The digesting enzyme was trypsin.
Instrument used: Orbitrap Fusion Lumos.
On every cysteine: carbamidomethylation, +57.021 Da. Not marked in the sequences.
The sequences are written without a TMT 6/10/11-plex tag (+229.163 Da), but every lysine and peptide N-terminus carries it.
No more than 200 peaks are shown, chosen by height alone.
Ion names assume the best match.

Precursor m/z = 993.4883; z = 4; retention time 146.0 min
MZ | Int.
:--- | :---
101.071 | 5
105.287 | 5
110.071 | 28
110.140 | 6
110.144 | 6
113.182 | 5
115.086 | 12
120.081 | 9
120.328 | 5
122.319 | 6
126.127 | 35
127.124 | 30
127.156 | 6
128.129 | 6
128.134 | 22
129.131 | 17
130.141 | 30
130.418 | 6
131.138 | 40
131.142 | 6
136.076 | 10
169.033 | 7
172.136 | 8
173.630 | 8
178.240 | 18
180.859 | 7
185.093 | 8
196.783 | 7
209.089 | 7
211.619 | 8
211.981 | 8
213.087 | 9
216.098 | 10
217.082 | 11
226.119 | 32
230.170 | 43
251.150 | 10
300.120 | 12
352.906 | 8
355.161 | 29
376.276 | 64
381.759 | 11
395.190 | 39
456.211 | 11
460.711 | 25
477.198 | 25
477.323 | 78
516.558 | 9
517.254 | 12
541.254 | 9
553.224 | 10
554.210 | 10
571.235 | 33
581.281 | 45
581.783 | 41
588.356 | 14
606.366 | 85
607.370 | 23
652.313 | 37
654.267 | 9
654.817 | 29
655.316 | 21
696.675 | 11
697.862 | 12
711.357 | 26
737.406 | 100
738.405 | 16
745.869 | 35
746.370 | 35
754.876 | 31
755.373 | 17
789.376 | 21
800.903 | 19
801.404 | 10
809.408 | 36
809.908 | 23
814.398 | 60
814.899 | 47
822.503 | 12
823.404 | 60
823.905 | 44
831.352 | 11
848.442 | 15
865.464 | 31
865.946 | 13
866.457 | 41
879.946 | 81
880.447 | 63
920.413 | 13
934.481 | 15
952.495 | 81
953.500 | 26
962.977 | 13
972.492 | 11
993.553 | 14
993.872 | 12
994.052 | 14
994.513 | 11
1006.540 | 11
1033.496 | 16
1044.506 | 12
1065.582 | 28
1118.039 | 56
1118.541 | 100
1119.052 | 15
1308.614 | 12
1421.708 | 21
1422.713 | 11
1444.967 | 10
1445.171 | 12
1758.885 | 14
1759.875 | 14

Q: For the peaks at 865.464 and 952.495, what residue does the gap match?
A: The peaks are 87.031 apart, matching serine (S) with residue mass 87.032.

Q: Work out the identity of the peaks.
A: 376.28: y_1; 477.32: y_2; 606.37: y_3; 737.41: y_4; 865.46: y_5; 952.50: y_6; 1065.58: y_7; 652.31: b_4; 789.38: b_5; 395.19: b_5 2+; 920.41: b_6; 460.71: b_6 2+; 1033.50: b_7; 517.25: b_7 2+; 581.28: b_8 2+; 1308.61: b_9; 654.82: b_9 2+; 1421.71: b_10; 711.36: b_10 2+; 754.88: b_11 2+; 823.40: b_12 2+; 1758.89: b_13; 879.95: b_13 2+; 1118.04: b_17 2+; 588.36: y_3-H2O; 848.44: y_5-NH3; 934.48: y_6-H2O; 745.87: b_11-H2O 2+; 814.40: b_12-H2O 2+; 962.98: b_15-H2O 2+; 1044.51: b_16-H2O 2+; 1445.17: b_23-NH3 2+; 185.09: PS internal; 216.10: SQ internal; 217.08: TD internal; 226.12: PQ internal; 251.15: HI internal; 355.16: EPQ internal; 456.21: PQET internal; 477.20: PSYE internal; 571.24: PQETD internal; 101.07: Q immonium; 110.07: H immonium; 120.08: F immonium; 136.08: Y immonium; 230.17: whole tag; 126.13: reporter ion; 127.12: reporter ion; 128.13: reporter ion; 128.13: reporter ion; 129.13: reporter ion; 130.14: reporter ion; 131.14: reporter ion; 131.14: reporter ion; 581.78: b_8 2+ isotope; 607.37: y_3 isotope; 655.32: b_9 2+ isotope; 738.41: y_4 isotope; 746.37: b_11-H2O 2+ isotope; 755.37: b_11 2+ isotope; 814.90: b_12-H2O 2+ isotope; 823.91: b_12 2+ isotope; 880.45: b_13 2+ isotope; 953.50: y_6 isotope; 1118.54: b_17 2+ isotope; 1119.05: b_17 2+ 2nd isotope; 1422.71: b_10 isotope; 1759.88: b_13 isotope

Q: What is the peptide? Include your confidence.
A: SGYDHMLQFLSHIPSYEPQETDTLSQMETK, 99%

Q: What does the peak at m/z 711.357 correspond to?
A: Ion b_10 2+ is the peak at m/z 711.357: the first 10 residues (SGYDHMLQFL), charge 2+.